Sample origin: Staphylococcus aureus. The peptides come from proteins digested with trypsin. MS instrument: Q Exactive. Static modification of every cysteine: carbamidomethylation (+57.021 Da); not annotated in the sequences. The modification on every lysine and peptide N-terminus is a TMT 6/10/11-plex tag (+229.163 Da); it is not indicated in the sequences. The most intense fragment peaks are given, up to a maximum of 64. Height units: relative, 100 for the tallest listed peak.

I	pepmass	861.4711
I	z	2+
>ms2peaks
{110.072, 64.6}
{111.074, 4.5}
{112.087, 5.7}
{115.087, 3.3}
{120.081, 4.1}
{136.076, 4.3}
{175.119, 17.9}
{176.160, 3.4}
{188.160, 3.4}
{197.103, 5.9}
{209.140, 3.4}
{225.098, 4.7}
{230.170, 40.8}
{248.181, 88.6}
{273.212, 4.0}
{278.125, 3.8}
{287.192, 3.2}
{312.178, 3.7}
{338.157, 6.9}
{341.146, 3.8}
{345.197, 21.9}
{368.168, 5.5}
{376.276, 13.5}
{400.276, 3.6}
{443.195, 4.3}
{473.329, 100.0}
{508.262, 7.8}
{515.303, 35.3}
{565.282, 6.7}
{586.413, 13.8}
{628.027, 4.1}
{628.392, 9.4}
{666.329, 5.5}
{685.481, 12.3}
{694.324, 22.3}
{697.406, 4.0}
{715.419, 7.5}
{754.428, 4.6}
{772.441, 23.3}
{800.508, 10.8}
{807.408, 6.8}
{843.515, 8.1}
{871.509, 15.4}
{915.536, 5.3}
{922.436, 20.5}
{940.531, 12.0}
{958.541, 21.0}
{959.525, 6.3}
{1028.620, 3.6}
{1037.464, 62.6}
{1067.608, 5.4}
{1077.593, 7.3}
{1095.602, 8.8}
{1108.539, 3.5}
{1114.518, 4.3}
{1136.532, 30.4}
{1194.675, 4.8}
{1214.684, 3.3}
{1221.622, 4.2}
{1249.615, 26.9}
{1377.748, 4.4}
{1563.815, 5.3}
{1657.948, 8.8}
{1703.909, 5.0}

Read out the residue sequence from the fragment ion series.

With a charge of 2+, the precursor at m/z 861.4711 amounts to 1720.928 Da as a neutral molecule.

Start at 19.018 (water plus a proton) and follow the y series from the C-terminus:
y1 376.276: +357.258 = K(+229.16)
y2 473.329: +97.053 = P
y3 586.413: +113.084 = L/I
y4 685.481: +99.068 = V
y5 800.508: +115.027 = D
y6 915.536: +115.028 = D
y7 1028.620: +113.084 = L/I
y ion 1214.684: +186.064 = perhaps W, or A + D, or E + G (order unknown)
y ion 1377.748: +163.064 = Y
Intact peptide (MH+) less the final y ion: 344.19 = D with the terminal +229.16

b ladder as read from the N-terminus, with a proton (1.007) as the base:
b1 345.197: +344.190 = D with the terminal +229.16
b2 508.262: +163.065 = Y
b3 565.282: +57.020 = G
b4 694.324: +129.042 = E
b5 807.408: +113.084 = L/I
b6 922.436: +115.028 = D
b7 1037.464: +115.028 = D
b8 1136.532: +99.068 = V
b9 1249.615: +113.083 = L/I
From the last b ion to the whole peptide (MH+ - H2O): 454.31 = perhaps K(+229.16) + P (order unknown)

For the matched peptide, DYGELDDVLPK, the calculated mass is 1720.929 Da. The ladders do not distinguish L from I.

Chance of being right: 99%
Annotated peaks:
- 473.329: y2
- 1037.464: b7
- 230.170: whole tag
- 1136.532: b8
- 1249.615: b9
- 694.324: b4
- 345.197: b1
- 922.436: b6
- 586.413: y3
- 376.276: y1
- 685.481: y4
- 800.508: y5
- 508.262: b2
- 807.408: b5
- 565.282: b3
- 666.329: a4
- 915.536: y6
- 1377.748: y10
- 136.076: Y immonium
- 1221.622: a9
- 1028.620: y7
- 1108.539: a8
- 1214.684: y9